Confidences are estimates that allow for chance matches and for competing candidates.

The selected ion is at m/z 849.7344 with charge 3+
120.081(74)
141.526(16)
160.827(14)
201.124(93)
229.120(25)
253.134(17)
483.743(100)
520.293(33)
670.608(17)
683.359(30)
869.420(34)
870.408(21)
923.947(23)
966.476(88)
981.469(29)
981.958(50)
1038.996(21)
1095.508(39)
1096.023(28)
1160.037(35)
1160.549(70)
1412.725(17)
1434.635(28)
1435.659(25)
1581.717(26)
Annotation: y4 at 520.29; y5 +Y at 683.36; y7 +GE at 869.42; y8 +P at 966.48; y8++ at 483.74; y15++ at 923.95; y16++ +D at 981.47; y18++ +DL at 1095.51; y19++ +E at 1160.04; b2 +DI at 229.12; b12 at 1434.64; b13 +F at 1581.72; a2 at 201.12; Imm-F at 120.08; y19++ M+1 at 1160.55
Possible identities:
* DIEDLDYERDLGFPGEYPFTR, fairly confident, 90%
Formula: C115H163N27O39
Theoretical neutral mass: 2546.1601 Da
Mass error: +8.3 ppm
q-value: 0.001
From protein: Methylmalonyl-CoA mutase, N-terminal domain (SAMN02745219_00704, A0A1M6CJN3)
Protein positions: 45-65
Neutral mass: 2546.181 Da
Termini: one end was not made by the enzyme
Order taken from the database: D1-I2, D4-L5, Y7-G12, G15-E16, P18-R21

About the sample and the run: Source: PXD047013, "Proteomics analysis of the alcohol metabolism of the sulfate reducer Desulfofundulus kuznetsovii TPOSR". Sample organism: Desulfofundulus sp. TPOSR. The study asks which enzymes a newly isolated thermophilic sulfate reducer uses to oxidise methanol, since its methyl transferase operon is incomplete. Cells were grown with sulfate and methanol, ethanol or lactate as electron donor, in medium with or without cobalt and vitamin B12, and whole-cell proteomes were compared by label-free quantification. The sample: strain: TPOSR (DSM 110707); genome: GCF_011393055.1; material: cells; treatment: methanol (20 mM) as electron donor; time: mid-exponential phase. Digestion: trypsin. Precursors were fragmented using HCD; instrument: Orbitrap Exploris 480.